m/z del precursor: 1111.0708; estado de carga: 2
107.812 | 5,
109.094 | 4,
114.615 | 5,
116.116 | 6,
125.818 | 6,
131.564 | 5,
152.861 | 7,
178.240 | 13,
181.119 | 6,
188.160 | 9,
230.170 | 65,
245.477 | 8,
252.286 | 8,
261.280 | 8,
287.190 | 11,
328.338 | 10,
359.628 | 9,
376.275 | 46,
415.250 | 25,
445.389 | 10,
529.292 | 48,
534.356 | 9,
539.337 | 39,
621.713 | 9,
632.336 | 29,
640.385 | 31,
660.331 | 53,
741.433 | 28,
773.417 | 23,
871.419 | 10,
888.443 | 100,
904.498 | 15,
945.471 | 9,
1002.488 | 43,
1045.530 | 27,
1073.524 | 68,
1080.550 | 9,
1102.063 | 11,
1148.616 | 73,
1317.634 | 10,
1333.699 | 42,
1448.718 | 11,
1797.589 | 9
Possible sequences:
1) (tmt)-GQNMLDGGAPFYTTYK(tmt) 99%
Modifications: a TMT 6/10/11-plex tag on the N-terminus and a TMT 6/10/11-plex tag on K16 | Monoisotopic mass: 2220.1291 Da | Error: -0.9 ppm | Explained intensity: 84% | Backbone bonds with an ion: 14 of 15 | Precursor neutral mass: 2220.127 Da
Peak annotations: 230.170 cleaved tag, 287.190 b1, 376.275 y1, 415.250 b2, 529.292 b3, 539.337 y2, 632.336 a4, 640.385 y3, 660.331 b4, 741.433 y4, 773.417 b5, 871.419 b6-NH3, 888.443 b6, 904.498 y5, 945.471 b7, 1002.488 b8, 1045.530 a9, 1073.524 b9, 1102.063 parent-H2O(2+), 1148.616 y7, 1317.634 b11, 1333.699 y10, 1448.718 y11

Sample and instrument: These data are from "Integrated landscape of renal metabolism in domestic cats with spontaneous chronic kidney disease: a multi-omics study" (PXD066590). Species sampled: Felis catus. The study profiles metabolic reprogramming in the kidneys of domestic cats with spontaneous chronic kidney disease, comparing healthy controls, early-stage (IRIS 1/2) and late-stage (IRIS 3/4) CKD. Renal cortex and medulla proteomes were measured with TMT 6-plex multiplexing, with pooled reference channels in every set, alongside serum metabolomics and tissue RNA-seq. Sample details: material: kidney cortex. Protein digestion was performed with trypsin. Spectra were acquired on Orbitrap Fusion Lumos.